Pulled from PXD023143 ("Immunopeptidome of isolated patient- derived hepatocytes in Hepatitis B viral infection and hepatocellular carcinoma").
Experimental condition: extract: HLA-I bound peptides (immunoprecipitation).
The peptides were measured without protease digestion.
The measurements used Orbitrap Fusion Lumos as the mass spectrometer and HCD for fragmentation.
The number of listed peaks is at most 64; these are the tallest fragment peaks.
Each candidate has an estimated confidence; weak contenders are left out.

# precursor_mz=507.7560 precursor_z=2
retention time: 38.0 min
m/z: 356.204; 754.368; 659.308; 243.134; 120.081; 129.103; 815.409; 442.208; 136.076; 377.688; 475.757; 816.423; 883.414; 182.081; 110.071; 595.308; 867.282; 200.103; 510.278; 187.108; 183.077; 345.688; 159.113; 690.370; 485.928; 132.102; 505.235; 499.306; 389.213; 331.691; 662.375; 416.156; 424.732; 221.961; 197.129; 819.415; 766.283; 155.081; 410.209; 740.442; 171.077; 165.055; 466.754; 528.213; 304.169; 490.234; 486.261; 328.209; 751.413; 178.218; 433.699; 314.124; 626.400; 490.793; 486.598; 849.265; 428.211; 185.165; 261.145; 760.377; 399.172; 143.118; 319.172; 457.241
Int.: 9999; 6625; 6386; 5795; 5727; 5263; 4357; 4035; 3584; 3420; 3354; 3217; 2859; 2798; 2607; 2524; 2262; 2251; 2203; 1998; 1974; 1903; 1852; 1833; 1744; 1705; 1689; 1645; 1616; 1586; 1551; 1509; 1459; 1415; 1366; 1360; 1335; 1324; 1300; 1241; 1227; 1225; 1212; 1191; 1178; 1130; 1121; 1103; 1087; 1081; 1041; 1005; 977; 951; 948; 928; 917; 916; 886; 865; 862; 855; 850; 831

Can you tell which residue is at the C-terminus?
L/I, leucine or isoleucine.

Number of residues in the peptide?
9 residues in total.

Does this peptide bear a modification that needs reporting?
Yes, the following: oxidation on M7.

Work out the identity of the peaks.
y1 132.102, int PG 155.081, b2-NH3 183.077, b2 200.103, y2-H2O 243.134, y2 261.145, b6²⁺ 304.169, a3 328.209, b3 356.204, b7²⁺ 377.688, int PGPM[Oxidation] 399.172, b8-NH3²⁺ 433.699, b8²⁺ 442.208, p-CH4SO²⁺ 475.757, y4 505.235, b5 510.278, int PGPM[Oxidation]E 528.213, y6-CH4SO 595.308, y6 659.308, b7-CH4SO 690.370, y7-CH4SO 751.413, b7 754.368, y7 815.409, b8-CH4SO 819.415, b8 883.414

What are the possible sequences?
AQRPGPM[Oxidation]EL
Assignment confidence: 99%

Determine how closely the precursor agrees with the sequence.
The computed m/z is 507.7555; the error is therefore +1.0 ppm.

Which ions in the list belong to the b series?
b2, b3, b5, b6, b7 and b8.

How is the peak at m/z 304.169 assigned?
What appears at m/z 304.169 is b6²⁺, namely the first 6 residues (AQRPGP), charge 2+.